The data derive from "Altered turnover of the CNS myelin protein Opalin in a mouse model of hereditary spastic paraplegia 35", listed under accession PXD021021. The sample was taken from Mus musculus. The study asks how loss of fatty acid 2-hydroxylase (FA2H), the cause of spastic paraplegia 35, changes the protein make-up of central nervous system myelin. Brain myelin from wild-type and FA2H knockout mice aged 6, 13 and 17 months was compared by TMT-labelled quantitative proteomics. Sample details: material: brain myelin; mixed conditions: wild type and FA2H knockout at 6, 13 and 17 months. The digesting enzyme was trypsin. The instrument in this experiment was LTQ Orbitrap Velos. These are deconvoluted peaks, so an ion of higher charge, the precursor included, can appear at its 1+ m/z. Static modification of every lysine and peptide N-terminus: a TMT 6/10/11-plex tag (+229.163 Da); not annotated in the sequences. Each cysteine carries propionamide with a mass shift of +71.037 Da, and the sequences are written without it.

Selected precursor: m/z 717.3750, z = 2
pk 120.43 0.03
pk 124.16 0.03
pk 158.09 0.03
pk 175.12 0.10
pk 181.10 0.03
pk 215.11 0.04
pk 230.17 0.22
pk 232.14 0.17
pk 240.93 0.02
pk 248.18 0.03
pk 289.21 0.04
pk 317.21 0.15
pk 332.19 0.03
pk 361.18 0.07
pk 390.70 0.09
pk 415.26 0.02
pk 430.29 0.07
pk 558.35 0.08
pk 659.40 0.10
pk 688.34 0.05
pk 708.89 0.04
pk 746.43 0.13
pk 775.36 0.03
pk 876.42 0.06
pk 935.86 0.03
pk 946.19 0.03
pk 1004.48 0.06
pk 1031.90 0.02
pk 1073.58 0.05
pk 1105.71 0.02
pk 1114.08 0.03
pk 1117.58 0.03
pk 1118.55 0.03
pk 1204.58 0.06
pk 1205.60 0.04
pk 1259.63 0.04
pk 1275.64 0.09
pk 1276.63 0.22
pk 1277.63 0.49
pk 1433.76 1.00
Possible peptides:
1) SIQTSPTEEGR, 99%
Elemental formula: C56[13C]4H101N16[15N]O23 | Error: -0.4 ppm | Share of listed intensity explained: 64% | Cleavages seen: 8 of 10 | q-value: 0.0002 | From protein: Formin-2 (Fmn2, Q9JL04) | Residues: 720-730 | Precursor neutral mass: 1432.735 Da
Identified fragments:
- 158.09: y1-NH3+
- 175.12: y1+
- 215.11: y2-NH3+
- 230.17: cleaved tag
- 232.14: y2+
- 289.21: a1+
- 317.21: b1+
- 361.18: y3+
- 430.29: b2+
- 558.35: b3+
- 659.40: b4+
- 688.34: y6+
- 746.43: b5+
- 775.36: y7+
- 876.42: y8+
- 1004.48: y9+
- 1073.58: b8+
- 1117.58: y10+
- 1259.63: b10+
- 1433.76: parent+